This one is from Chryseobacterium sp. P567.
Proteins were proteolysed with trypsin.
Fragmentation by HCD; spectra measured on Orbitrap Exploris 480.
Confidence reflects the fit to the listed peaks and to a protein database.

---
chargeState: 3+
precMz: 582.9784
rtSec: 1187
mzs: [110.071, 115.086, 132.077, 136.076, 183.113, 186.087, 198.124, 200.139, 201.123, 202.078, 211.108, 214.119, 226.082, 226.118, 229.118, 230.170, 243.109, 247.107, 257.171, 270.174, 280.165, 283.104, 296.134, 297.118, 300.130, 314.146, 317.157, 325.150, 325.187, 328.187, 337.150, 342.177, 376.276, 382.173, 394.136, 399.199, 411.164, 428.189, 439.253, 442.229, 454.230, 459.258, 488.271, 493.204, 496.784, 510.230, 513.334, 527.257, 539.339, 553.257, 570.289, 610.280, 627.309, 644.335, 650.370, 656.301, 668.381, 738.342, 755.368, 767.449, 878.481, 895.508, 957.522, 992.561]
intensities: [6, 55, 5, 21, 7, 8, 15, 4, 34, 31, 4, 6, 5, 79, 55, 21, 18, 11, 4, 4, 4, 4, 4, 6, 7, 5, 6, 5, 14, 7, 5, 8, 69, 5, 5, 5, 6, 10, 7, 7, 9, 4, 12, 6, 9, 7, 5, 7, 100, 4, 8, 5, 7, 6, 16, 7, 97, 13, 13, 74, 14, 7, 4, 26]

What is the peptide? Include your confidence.
VEVNQGQPQVEYK[TMT6plex] (99%)

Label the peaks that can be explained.
- y1, 376.276
- y2, 539.339
- y2^2+, 270.174
- y3, 668.381
- y4, 767.449
- y5, 895.508
- y6, 992.561
- y6^2+, 496.784
- b2, 229.118
- b3, 328.187
- b4, 442.229
- b5, 570.289
- b6, 627.309
- b7, 755.368
- y3-H2O, 650.370
- y5-NH3, 878.481
- y5-H2O^2+, 439.253
- y6-NH3^2+, 488.271
- b2-H2O, 211.108
- b5-NH3, 553.257
- b6-NH3, 610.280
- b7-NH3, 738.342
- a2, 201.123
- int. QG, 186.087
- int. QP-CO, 198.124
- int. VN, 214.119
- int. QP, 226.118
- int. NQ, 243.109
- int. NQG, 300.130
- int. QGQ, 314.146
- int. PQV, 325.187
- int. VNQ, 342.177
- int. VNQG, 399.199
- int. NQGQ, 428.189
- int. PQVE, 454.230
- Y immonium, 136.076
- whole tag, 230.170

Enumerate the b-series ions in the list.
b2, b3, b4, b5, b6 and b7.